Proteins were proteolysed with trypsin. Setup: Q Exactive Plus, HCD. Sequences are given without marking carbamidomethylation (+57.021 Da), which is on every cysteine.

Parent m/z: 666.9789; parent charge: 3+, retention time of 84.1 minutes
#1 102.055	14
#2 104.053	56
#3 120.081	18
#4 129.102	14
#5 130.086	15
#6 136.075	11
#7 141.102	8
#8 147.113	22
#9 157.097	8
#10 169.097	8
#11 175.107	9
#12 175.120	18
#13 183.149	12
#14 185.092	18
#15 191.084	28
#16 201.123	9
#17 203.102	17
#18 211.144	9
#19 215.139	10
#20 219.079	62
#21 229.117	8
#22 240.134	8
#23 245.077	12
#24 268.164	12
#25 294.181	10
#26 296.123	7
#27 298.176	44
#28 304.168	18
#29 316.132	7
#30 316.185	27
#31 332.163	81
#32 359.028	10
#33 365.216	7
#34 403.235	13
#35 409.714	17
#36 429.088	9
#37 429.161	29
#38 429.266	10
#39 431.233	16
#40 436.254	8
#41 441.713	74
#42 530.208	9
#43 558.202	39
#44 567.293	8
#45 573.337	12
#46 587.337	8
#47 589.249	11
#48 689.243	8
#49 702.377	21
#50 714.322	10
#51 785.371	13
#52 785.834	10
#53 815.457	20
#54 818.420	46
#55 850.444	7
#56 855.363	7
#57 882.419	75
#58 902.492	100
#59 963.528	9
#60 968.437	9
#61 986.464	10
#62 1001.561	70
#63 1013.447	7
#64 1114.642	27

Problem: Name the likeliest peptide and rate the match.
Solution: TTILPSEDEMPAM(ox)MAAFK
Estimated probability: 0.90
Other contenders: TTILPSEDEMPAMM(ox)AAFK [0.10]

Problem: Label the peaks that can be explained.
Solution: 102.055 = immonium E; 104.053 = immonium M; 120.081 = immonium F; 129.102 = y1-H2O; 130.086 = y1-NH3; 147.113 = y1; 175.107 = a2; 185.092 = b2-H2O; 203.102 = b2; 294.181 = y2; 298.176 = b3-H2O; 316.132 = int(PAM(ox)); 316.185 = b3; 365.216 = y3; 409.714 = y8-CH4SO^2+; 429.161 = int(PSED); 429.266 = b4; 436.254 = y4; 441.713 = y8^2+; 558.202 = int(PSEDE); 567.293 = y5; 589.249 = int(PAM(ox)MAA); 689.243 = int(PSEDEM); 714.322 = y6; 785.371 = y7; 785.834 = y14^2+; 818.420 = y8-CH4SO; 882.419 = y8; 986.464 = b9

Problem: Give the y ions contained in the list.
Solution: y1, y2, y3, y4, y5, y6, y7, y8 and y14.

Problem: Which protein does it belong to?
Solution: Aminotransferase class I/classII large domain-containing protein (AXG93_4689s1670, A0A176WKI5), residues 446 to 463.

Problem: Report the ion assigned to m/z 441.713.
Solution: Ion y8^2+ is the peak at m/z 441.713: the last 8 residues (PAMMAAFK), charge 2+.

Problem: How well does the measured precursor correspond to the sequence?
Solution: The theoretical m/z is 666.9789, which gives an error of 0.0 ppm.